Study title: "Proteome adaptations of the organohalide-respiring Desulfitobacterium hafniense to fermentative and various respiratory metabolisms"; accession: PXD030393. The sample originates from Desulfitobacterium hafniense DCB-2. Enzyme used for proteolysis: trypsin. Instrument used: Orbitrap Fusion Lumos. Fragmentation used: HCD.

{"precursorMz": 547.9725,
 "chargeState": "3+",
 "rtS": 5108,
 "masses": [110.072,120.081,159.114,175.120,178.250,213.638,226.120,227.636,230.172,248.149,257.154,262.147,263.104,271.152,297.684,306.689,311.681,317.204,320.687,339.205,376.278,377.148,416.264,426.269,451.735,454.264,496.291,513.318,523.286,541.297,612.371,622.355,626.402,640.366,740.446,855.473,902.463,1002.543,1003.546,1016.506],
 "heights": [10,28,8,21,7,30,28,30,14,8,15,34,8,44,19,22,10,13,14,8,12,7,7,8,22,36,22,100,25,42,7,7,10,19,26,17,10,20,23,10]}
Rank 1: [TMT6plex]-SHSVFDNIPQLR
Confidence: 99%
Close rivals: n/a
Mods: a TMT 6/10/11-plex tag on the N-terminus; Formula: C70[13C]4H117N20[15N]O21; Calculated mass: 1640.8837 Da; Precursor mass error: +7.3 ppm; Matched intensity: 85%; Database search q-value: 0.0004; Protein's organism: Desulfitobacterium hafniense; Measured neutral mass: 1640.896 Da; Stretches of unproven order: Q10-L11
Peak labels:
- imm(H), 110.072
- imm(F), 120.081
- y1, 175.120
- int. PQ, 226.120
- b2++, 227.636
- intact tag, 230.172
- b3-H2O++, 262.147
- int. FD, 263.104
- b3++, 271.152
- b4-H2O++, 311.681
- b1, 317.204
- b4++, 320.687
- int. IPQ, 339.205
- int. FDN, 377.148
- y3, 416.264
- a2, 426.269
- b6++, 451.735
- b2, 454.264
- y4-NH3, 496.291
- y4, 513.318
- b3-H2O, 523.286
- b3, 541.297
- a4, 612.371
- b4-H2O, 622.355
- y5, 626.402
- b4, 640.366
- y6, 740.446
- y7, 855.473
- b6, 902.463
- y8, 1002.543
- y8 iso1, 1003.546
- b7, 1016.506